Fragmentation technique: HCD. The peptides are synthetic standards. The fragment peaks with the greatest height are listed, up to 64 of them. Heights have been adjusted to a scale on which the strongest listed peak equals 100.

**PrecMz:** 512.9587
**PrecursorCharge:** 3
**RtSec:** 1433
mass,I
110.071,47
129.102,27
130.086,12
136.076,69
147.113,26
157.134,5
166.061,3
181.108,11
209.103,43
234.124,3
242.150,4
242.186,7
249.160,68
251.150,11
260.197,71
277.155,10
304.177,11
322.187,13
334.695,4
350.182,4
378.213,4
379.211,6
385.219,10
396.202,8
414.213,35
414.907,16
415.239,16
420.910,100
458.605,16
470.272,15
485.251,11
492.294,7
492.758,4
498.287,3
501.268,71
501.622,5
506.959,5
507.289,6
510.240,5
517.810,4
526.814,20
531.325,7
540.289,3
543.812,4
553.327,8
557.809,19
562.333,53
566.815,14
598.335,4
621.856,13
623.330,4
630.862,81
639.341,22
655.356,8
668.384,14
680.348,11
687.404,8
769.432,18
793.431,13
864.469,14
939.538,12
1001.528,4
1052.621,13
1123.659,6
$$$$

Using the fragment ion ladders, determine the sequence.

Precursor neutral mass is 1535.854 Da (m/z 512.9587, charge state 3+).

y series, read from the C-terminus, starting from water plus a proton (19.018):
y1 147.113: +128.095 = K
y2 260.197: +113.084 = L/I
y4 531.325: +271.128 = possibly D + R (order not shown)
y5 668.384: +137.059 = H
y6 769.432: +101.048 = T
y8 939.538: +170.106 = possibly A + V, or G + L/I (order not shown)
y9 1052.621: +113.083 = L/I
y10 1123.659: +71.038 = A
From: last y ion; to: whole peptide (MH+); difference: 413.20 = an open gap

Starting from a proton (1.007), the b series reads from the N-terminus:
b2 277.155: +276.148 = possibly L/I + Y (order not shown)
b3 414.213: +137.058 = H
b4 485.251: +71.038 = A
b5 598.335: +113.084 = L/I
b6 655.356: +57.021 = G

From b 655.356, y 769.432 and the neutral mass: 113.08 = L/I

Putting the steps together: <276.148>HALGLTH<271.128>LK. This is not a full sequence. Mass does not tell L from I, so L stands for either.

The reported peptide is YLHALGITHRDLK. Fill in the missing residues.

Gap 276.148 -> YL (276.147)
Gap 271.128 -> RD (271.128)
Total: 1535.857 Da calculated, 1535.854 Da from the precursor.

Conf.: 99%
Assigned peaks:
420.91,y11^3+
630.86,y11^2+
260.20,y2
136.08,Imm-Y
249.16,a2
562.33,y10^2+
110.07,Imm-H
209.10,int(HA)
414.21,b3
129.10,y1-H2O
147.11,y1
639.34,b11^2+
526.81,y9^2+
769.43,y6
458.61,y12^3+
470.27,y8^2+
668.38,y5
621.86,y11-H2O^2+
1052.62,y9
322.19,int(LHA)
939.54,y8
130.09,y1-NH3
251.15,int(LH)
485.25,b4
181.11,int(HA-CO)
277.16,b2
385.22,y6^2+
655.36,b6
553.33,y10-H2O^2+
396.20,b3-H2O
687.40,y12^2+
531.33,y4
242.19,y2-H2O
507.29,precursor-NH3^3+
379.21,int(HALG)
1123.66,y10
510.24,int(THRD)
506.96,precursor-H2O^3+
334.70,y5^2+
598.34,b5
242.15,int(ALG)
517.81,y9-H2O^2+
234.12,b4-H2O^2+